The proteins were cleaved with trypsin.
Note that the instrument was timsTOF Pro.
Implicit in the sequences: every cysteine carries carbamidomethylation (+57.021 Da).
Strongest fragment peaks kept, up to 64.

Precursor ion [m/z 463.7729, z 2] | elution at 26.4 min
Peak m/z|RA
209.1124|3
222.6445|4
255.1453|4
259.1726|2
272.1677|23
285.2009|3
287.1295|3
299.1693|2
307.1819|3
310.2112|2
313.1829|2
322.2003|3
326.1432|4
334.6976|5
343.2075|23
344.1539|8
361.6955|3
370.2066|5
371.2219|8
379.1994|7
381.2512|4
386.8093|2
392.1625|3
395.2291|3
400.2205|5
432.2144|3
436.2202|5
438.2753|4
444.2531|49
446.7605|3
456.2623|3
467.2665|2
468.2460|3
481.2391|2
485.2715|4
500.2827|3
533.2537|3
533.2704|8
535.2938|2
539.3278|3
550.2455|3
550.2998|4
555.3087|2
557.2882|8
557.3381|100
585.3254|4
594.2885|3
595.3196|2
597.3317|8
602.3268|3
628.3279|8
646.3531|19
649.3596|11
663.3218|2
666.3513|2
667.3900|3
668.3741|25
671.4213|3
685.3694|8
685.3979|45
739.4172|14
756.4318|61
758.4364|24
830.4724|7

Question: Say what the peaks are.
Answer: 272.1677 = y2; 343.2075 = y3; 444.2531 = y4; 557.3381 = y5; 685.3979 = y6; 756.4318 = y7; 370.2066 = b4; 255.1453 = y2-NH3; 539.3278 = y5-H2O; 667.3900 = y6-H2O; 668.3741 = y6-NH3; 313.1829 = int LAQ

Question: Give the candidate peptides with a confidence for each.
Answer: GLAQLTAPR
Reliability: 99%

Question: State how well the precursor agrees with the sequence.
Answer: The expected m/z is 463.7745, making the error -3.5 ppm.

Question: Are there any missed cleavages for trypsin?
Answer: No.